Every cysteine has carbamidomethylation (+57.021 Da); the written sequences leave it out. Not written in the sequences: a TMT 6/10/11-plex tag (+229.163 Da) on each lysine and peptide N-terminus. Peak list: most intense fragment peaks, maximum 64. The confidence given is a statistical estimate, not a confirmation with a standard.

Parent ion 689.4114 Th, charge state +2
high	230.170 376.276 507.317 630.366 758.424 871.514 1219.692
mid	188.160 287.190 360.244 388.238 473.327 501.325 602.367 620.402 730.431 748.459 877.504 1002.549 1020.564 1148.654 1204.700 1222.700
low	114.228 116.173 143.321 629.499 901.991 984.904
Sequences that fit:
1) GTLEQIMK: 0.99
Theoretical neutral mass: 1376.8103 Da; Mass error: -1.5 ppm; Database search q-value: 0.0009
Interpreted peaks: 230.170 intact tag, 758.424 b5+, 630.366 b4+, 376.276 y1+, 507.317 y2+, 871.514 b6+, 501.325 b3+, 620.402 y3+, 748.459 y4+, 388.238 b2+, 473.327 a3+, 602.367 a4+, 1002.549 b7+, 287.190 b1+, 360.244 a2+, 730.431 a5+, 877.504 y5+

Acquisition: Sample: Homo sapiens. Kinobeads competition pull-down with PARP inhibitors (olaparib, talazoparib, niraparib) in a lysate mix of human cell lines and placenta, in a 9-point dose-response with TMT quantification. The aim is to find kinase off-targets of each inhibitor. Sample conditions: material: lysate mix of HEK293, K-562, HepG2 cells and placenta; method: kinobeads pull-down, TMT labelled. Protease: trypsin.